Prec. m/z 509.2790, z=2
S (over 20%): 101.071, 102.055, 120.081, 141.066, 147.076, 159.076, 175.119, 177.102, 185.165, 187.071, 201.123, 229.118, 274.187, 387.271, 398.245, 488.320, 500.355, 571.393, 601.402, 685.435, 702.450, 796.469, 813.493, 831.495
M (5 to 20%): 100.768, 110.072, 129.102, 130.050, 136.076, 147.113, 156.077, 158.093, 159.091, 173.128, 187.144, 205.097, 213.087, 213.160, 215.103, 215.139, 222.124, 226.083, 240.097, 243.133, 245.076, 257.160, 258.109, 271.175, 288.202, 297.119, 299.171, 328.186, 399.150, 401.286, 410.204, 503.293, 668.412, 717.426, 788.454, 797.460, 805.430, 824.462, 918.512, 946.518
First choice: ADETLSLIR
Probability correct: 90%
Formula: C43H76N12O16
Theoretical neutral mass: 1016.5502 Da
Precursor mass error: -6.7 ppm
Backbone bonds with an ion: 8 of 8
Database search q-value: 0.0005
Protein match: Possible conserved membrane protein (Rv0412c, P96258)
Organism: Mycobacterium tuberculosis
Precursor neutral mass: 1016.543 Da
Order taken from the database: none
Annotated peaks: 175.12 [y1], 288.20 [y2], 401.29 [y3], 488.32 [y4], 601.40 [y5], 702.45 [y6], 831.50 [y7], 946.52 [y8], 187.07 [b2], 158.09 [y1-NH3], 271.18 [y2-NH3], 399.15 [b4-H2O], 159.08 [a2], 102.06 [E immonium]

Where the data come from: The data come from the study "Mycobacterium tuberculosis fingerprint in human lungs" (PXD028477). Organisms in this study: Homo sapiens and Mycobacterium tuberculosis H37Rv. The proteins underwent trypsin digestion. Analysis was carried out on Q Exactive HF-X.